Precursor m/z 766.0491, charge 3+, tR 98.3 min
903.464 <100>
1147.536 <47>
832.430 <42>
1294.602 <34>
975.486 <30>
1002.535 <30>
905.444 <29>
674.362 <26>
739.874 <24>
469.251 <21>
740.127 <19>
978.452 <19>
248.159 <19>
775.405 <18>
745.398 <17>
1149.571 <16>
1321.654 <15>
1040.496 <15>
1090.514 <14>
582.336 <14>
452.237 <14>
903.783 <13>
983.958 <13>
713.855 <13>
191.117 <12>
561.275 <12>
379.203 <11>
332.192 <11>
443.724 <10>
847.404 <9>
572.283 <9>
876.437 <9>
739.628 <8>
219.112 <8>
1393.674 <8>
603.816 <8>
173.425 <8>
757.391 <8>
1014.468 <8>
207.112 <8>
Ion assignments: 332.192 y4, 469.251 y5 +H, 582.336 y6 +I, 745.398 y7 +Y, 832.430 y8 +S, 903.464 y9 +A, 452.237 y9 2+, 1002.535 y10 +V, 603.816 y12 2+ +GF, 1321.654 y13 +N(deam), 561.275 b4, 674.362 b5 +I, 775.405 b6 +T, 975.486 b8 +EA, 1090.514 b9 +N(deam), 1147.536 b10 +G, 1294.602 b11 +F, 1393.674 b12 +V, 757.391 b6-H2O, 379.203 b6-H2O 2+, 443.724 b7-H2O 2+, 905.444 b16-H2O 2+
Suggested sequence: RFEQITEAN(deam)GFVASYIHAGGK
Match confidence: 0.99
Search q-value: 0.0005

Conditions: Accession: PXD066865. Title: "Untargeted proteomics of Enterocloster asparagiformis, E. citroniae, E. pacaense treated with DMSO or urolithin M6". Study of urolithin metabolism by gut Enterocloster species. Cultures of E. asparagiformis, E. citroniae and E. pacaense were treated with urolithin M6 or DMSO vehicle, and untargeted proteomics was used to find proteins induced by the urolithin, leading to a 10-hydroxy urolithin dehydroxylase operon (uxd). Recorded for this sample: material: cell lysate; treatment: vehicle (DMSO); time: 4 h. Digestion of the proteins employed trypsin. The measurements were made on Orbitrap Fusion.